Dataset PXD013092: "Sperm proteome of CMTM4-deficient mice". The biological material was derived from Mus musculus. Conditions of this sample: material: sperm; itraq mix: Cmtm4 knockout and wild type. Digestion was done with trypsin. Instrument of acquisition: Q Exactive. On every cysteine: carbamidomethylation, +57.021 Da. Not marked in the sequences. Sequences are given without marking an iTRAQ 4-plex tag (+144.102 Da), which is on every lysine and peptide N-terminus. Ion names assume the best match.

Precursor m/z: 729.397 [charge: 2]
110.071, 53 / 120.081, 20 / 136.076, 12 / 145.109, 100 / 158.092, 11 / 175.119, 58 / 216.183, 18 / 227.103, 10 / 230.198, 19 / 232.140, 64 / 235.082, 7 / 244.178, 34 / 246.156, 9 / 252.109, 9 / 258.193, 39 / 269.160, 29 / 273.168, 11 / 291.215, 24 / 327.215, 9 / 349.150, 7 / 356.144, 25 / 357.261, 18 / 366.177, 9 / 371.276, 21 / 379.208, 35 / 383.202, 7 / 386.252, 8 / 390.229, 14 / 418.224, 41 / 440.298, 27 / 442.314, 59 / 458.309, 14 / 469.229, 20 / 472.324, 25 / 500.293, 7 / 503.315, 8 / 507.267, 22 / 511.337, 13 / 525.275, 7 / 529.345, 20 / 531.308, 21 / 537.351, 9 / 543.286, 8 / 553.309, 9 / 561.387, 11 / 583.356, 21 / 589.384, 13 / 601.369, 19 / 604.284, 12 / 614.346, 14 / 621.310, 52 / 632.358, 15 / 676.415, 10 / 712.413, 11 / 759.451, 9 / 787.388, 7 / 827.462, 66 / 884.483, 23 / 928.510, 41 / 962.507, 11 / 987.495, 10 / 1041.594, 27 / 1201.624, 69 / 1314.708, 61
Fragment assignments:
y2 +HL 269.160
y3 +N 383.202
y5 +GL 553.309
b1 +V 244.178
b2 +I 357.261
b3 +T 458.309
b4 +A 529.345
b5 +F 676.415
b8 +NDG 962.507
y3-NH3 366.177
b3-H2O 440.298
b4-H2O 511.337
a1 216.183
immonium H 110.071
immonium F 120.081
tag ion 145.109
Ranked matches:
1) VITAFNDGLNHL [very strong, 99%]
Calculated monoisotopic mass: 1456.7796 Da
Intensity explained: 26%
Cleavages seen: 9 of 11
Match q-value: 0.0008
Observed mass: 1456.779 Da
Peptide ends: one end was not made by the enzyme
Stretches of unproven order: N6-D7, H11-L12